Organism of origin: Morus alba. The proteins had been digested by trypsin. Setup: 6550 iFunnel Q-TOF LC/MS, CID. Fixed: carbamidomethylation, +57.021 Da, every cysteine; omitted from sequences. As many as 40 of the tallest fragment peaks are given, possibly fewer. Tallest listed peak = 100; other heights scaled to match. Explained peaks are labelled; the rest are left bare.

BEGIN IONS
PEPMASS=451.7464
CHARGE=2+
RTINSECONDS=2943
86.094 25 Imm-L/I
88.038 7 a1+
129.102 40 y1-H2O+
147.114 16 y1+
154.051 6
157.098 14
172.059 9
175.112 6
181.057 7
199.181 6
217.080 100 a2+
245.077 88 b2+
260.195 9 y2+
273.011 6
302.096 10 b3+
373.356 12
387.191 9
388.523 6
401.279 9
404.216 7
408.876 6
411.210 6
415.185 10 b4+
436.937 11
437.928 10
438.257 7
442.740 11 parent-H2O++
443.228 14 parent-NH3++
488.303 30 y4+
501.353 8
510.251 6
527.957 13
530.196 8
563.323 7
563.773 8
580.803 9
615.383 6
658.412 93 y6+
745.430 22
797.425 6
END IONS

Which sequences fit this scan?
DEGIDLLK
Assignment confidence: 99%

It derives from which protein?
Stromal 70 kDa heat shock-related protein (L484_002330, W9R0D5, Morus notabilis), residues 307 to 314 (shared; other genes: 1).

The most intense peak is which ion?
m/z 217.080 is identified as a2+, representing the first 2 residues (DE), charge 1+, minus CO.

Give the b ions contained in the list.
b2, b3 and b4.